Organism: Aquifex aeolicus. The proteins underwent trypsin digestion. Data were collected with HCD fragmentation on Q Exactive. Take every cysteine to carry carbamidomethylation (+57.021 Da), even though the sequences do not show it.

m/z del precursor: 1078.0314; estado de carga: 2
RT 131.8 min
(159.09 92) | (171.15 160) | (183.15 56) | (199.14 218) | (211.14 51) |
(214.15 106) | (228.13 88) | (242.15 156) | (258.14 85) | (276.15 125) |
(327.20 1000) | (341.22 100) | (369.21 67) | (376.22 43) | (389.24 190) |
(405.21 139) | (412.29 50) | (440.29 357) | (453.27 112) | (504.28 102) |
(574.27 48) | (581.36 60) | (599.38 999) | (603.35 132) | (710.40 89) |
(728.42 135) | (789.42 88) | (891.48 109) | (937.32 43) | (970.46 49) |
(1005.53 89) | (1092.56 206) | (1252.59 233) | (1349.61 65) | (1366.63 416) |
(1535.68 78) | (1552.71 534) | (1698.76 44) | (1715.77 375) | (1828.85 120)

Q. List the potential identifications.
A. VVQLYWNCSNYEPLLEK
Est. probability: 99%
Runners-up: none

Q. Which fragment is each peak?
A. 159.09 = imm. W; 171.15 = a2; 183.15 = internal-PL-CO; 199.14 = b2; 211.14 = internal-PL; 214.15 = internal-QL-CO; 228.13 = internal-VQ; 242.15 = internal-QL; 258.14 = y2-H2O; 276.15 = y2; 327.20 = b3; 341.22 = internal-VQL; 389.24 = y3; 405.21 = internal-QLY; 412.29 = a4; 440.29 = b4; 453.27 = internal-EPLL; 504.28 = internal-VQLY; 581.36 = y5-H2O; 599.38 = y5; 603.35 = b5; 710.40 = y6-H2O; 728.42 = y6; 789.42 = b6; 891.48 = y7; 1005.53 = y8; 1092.56 = y9; 1252.59 = y10; 1349.61 = y11-NH3; 1366.63 = y11; 1535.68 = y12-NH3; 1552.71 = y12; 1698.76 = y13-NH3; 1715.77 = y13; 1828.85 = y14

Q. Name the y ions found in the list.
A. y2, y3, y5, y6, y7, y8, y9, y10, y11, y12, y13 and y14.